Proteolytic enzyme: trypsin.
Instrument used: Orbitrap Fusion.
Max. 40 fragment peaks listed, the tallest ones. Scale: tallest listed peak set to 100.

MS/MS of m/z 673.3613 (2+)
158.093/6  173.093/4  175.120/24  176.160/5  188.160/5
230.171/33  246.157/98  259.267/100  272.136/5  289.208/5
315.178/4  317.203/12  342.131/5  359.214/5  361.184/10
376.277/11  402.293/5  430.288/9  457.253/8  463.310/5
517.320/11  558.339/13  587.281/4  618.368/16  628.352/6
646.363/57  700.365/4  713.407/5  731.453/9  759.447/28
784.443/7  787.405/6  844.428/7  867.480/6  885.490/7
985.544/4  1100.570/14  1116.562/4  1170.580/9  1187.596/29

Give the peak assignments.
175.120 y1 +R | 246.157 y2 +A | 361.184 y3 +N[Deamidated] | 587.281 y5 +PE | 700.365 y6 +L | 317.203 b1 +[TMT6plex]-S | 430.288 b2 +L | 517.320 b3 +S | 646.363 b4 +E | 759.447 b5 +L | 985.544 b7 +PE | 1100.570 b8 +N[Deamidated] | 158.093 y1-NH3 | 628.352 b4-H2O | 289.208 a1 | 402.293 a2 | 618.368 a4 | 731.453 a5 | 342.131 PEN[Deamidated] internal | 230.171 tag ion

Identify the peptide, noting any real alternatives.
[TMT6plex]-SLSELPEN[Deamidated]AR
Conf.: 0.99
Runners-up: none found

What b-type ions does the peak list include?
b1, b2, b3, b4, b5, b7 and b8.

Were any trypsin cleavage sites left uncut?
No, none.

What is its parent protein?
Adenylosuccinate synthetase (purA, P29726), residues 385 to 394.

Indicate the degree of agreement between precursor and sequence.
The computed m/z is 673.3617; the error is therefore -0.6 ppm.